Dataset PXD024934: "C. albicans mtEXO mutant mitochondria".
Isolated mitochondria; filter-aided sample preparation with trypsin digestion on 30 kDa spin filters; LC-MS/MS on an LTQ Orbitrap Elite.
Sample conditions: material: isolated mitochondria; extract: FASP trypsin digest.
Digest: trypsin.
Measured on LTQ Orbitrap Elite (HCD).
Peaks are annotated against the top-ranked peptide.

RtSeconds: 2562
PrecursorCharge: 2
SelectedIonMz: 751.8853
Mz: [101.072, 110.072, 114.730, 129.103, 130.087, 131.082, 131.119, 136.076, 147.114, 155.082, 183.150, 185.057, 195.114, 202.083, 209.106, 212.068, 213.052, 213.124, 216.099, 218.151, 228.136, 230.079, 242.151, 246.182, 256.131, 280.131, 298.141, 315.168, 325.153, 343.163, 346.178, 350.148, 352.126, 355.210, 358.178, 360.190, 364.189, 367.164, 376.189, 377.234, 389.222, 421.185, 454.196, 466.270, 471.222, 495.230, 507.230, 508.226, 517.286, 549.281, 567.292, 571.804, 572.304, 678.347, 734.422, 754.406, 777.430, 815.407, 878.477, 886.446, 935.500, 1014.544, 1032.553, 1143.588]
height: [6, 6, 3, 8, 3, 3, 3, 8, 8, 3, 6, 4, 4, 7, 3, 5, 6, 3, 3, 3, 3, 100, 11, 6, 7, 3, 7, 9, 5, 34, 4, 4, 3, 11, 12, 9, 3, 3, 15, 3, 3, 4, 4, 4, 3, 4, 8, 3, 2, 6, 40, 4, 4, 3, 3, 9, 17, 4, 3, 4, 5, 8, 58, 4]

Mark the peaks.
ion	m/z
y1+ +K	147.114
y2+ +A	218.151
y3+ +H	355.210
y5+ +PD	567.292
y7+ +PI	777.430
y7++	389.222
y8+ +T	878.477
y9+ +G	935.500
y10+ +P	1032.553
b2+ +DN	230.079
b3+ +L	343.163
b4+ +Q	471.222
y1-H2O+	129.103
y1-NH3+	130.087
y5-H2O+	549.281
y10-H2O+	1014.544
y11-NH3+	1143.588
y11-H2O++	571.804
b2-H2O+	212.068
b2-NH3+	213.052
b3-H2O+	325.153
b4-NH3+	454.196
a2+	202.083
a3+	315.168
int PG	155.082
int HA	209.106
int NL	228.136
int LQ	242.151
int PGT	256.131
int PDH	350.148
int PDHA	421.185
int PGTPI	466.270
immonium Q	101.072
immonium H	110.072
y11-H2O++ iso1	572.304

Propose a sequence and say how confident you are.
DNLQPGTPIPDHAK
Confidence: near certain, 99%